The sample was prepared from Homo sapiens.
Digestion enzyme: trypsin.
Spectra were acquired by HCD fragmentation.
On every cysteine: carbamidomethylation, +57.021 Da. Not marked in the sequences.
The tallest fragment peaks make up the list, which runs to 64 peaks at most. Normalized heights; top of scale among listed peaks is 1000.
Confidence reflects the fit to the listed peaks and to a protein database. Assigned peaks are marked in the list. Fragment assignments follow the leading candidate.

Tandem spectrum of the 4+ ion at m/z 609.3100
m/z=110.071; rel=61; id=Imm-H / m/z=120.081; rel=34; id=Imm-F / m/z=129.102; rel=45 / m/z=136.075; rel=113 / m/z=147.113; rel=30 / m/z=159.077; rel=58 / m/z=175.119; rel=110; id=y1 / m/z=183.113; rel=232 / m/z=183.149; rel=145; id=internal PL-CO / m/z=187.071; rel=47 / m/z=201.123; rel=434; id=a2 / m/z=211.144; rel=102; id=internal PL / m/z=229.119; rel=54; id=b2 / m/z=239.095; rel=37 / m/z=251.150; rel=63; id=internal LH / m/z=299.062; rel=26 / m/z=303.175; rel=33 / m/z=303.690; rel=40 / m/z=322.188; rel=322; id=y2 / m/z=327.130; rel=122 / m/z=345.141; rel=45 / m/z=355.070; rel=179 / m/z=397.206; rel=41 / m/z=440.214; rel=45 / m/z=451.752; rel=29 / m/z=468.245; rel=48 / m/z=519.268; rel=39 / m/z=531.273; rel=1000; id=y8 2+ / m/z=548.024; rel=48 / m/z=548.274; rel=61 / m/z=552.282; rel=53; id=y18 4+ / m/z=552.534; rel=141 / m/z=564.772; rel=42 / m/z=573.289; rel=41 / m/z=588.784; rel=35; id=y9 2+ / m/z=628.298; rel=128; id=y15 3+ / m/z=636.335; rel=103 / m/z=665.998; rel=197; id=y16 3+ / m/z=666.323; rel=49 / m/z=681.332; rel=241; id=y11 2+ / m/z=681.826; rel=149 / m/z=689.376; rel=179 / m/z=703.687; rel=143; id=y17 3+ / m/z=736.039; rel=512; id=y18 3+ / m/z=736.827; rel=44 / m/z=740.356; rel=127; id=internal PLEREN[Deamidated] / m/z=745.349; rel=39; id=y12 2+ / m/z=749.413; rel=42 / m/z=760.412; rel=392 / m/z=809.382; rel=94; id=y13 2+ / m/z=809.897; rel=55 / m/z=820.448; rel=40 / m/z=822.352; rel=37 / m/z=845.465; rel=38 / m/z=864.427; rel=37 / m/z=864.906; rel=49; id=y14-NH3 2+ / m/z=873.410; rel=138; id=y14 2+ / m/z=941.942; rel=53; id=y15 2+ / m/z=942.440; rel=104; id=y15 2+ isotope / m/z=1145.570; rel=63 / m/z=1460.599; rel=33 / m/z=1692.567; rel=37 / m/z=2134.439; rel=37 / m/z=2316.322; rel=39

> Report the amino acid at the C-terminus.
Arginine (R)

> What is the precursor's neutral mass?
Taking the proton mass 1.00728 off the m/z and then multiplying by 4 gives 2433.211 Da.

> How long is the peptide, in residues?
Length: 20 residues.

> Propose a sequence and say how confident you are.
{"EVPLLHQQQGQDPLEREN[Deamidated]FR": "99%"}